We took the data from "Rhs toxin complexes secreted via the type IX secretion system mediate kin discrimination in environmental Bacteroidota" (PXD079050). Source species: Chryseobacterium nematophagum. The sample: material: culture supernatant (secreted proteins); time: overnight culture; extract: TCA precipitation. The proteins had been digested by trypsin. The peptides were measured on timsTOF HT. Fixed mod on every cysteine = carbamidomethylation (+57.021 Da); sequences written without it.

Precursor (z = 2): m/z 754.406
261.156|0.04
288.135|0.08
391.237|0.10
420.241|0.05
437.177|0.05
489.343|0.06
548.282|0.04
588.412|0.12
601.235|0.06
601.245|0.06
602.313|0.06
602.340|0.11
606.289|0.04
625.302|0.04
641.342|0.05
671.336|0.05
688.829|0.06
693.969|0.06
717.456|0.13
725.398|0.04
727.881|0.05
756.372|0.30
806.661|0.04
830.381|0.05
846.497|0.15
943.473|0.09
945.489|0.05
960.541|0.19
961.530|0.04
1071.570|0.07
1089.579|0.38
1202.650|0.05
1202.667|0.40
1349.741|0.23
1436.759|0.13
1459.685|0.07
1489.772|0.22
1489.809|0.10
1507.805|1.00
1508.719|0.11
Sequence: ASFIENEEVKTLK
Certainty: 0.99
Lower-ranked matches: n/a
Modified residues: none | Monoisotopic mass: 1506.7930 Da | Share of listed intensity explained: 59% | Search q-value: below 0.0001 | Source protein: ABC transporter ATPase (D1632_01070, A0A3M7LET6)
What each peak is: 1507.81: parent, 1202.67: y10, 1089.58: y9, 1349.74: y11, 960.54: y8, 846.50: y7, 1436.76: y12, 717.46: y6, 588.41: y5, 288.14: b3-H2O, 1071.57: y9-H2O, 489.34: y4, 548.28: b5